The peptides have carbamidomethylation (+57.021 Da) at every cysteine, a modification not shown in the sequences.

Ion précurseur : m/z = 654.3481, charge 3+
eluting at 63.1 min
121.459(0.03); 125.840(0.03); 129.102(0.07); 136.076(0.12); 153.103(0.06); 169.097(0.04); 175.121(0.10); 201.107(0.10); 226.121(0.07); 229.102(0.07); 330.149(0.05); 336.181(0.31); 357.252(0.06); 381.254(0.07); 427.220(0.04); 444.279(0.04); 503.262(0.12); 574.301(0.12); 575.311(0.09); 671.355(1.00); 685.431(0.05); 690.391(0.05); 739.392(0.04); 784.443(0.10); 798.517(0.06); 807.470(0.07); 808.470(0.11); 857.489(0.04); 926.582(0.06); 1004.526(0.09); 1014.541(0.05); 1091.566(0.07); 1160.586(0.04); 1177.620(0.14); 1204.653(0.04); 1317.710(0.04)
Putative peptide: PMTWKLLSGYLPANVDR (99%)
PTMs: none | Elemental formula: C90H141N23O24S | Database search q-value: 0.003 | Protein: TBC1 domain family member 22A (TBC1D22A, Q8WUA7) | Protein's organism: Homo sapiens | Precursor neutral mass: 1960.022 Da | Order not shown by the fragments: P1-M2, W4-K5, N14-D16
Peak assignments: 136.076 = Imm-Y; 169.097 = int(PA); 175.121 = y1; 201.107 = a2; 229.102 = b2; 330.149 = b3; 336.181 = y6(2+); 503.262 = y4; 574.301 = y5; 671.355 = y6; 739.392 = b6-H2O; 784.443 = y7; 1004.526 = y9; 1014.541 = b9; 1091.566 = y10; 1160.586 = b10-NH3; 1177.620 = b10; 1204.653 = y11; 1317.710 = y12

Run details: Species: Homo sapiens. Recorded for this sample: strain: HAP1; material: cells; genotype: ADO knockout, transfected with JUNB-FLAG plasmid; health: chronic myelogenous leukemia derived cell line; treatment: non-targeting control siRNA; dose: 25 nM siRNA; medium: IMDM; extract: JUNB-FLAG immunoprecipitation (Flag-Trap), Arg-C digest. Precursors were fragmented using HCD; instrument: Orbitrap Eclipse.